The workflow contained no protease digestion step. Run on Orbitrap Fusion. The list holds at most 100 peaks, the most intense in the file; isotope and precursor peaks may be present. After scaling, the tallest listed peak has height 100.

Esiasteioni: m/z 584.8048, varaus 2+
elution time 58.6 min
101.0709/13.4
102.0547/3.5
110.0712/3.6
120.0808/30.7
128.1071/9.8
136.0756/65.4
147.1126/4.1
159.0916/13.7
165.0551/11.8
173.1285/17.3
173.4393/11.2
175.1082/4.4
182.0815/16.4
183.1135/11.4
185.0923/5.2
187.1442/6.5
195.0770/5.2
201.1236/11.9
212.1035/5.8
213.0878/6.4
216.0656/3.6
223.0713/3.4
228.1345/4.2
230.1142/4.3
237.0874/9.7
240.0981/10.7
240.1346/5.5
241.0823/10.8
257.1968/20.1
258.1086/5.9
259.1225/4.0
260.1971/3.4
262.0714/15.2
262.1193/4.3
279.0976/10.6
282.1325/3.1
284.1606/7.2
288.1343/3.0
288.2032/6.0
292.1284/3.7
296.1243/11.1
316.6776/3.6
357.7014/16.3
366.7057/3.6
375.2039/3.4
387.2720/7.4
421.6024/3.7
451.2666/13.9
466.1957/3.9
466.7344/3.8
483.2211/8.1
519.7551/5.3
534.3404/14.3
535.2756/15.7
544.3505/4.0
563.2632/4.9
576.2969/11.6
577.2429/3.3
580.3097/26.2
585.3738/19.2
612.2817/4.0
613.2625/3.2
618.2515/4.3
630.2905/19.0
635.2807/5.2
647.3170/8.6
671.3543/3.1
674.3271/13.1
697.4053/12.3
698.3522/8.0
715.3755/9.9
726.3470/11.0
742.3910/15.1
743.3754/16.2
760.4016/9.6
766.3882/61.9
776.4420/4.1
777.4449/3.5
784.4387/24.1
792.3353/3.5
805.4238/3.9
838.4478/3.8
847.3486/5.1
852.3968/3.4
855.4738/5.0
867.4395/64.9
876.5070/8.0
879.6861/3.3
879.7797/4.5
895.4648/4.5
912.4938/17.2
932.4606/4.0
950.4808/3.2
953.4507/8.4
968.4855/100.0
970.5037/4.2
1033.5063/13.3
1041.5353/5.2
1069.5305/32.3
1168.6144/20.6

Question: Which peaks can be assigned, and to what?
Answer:
- 968.4855: y7
- 136.0756: immonium Y
- 867.4395: y6
- 766.3882: y5
- 1069.5305: y8
- 580.3097: y4
- 173.1285: a2
- 182.0815: y1
- 535.2756: y8 2+
- 451.2666: y3
- 159.0916: immonium W
- 201.1236: b2
- 576.2969: precursor-NH3 2+
- 183.1135: b2-H2O
- 284.1606: b3-H2O
- 970.5037: b8-NH3
- 102.0547: immonium E
- 950.4808: y7-H2O
- 288.1343: int. TW

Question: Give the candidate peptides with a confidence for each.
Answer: VTTTWERLY (0.99)
Probable second peptide in the scan: QEQSYFVRL [z=2] - b2 258.1086, y2 288.2032, y3 387.2720, y4 534.3404, y5 697.4053, y6 784.4387, y7 912.4938, y8 1041.5353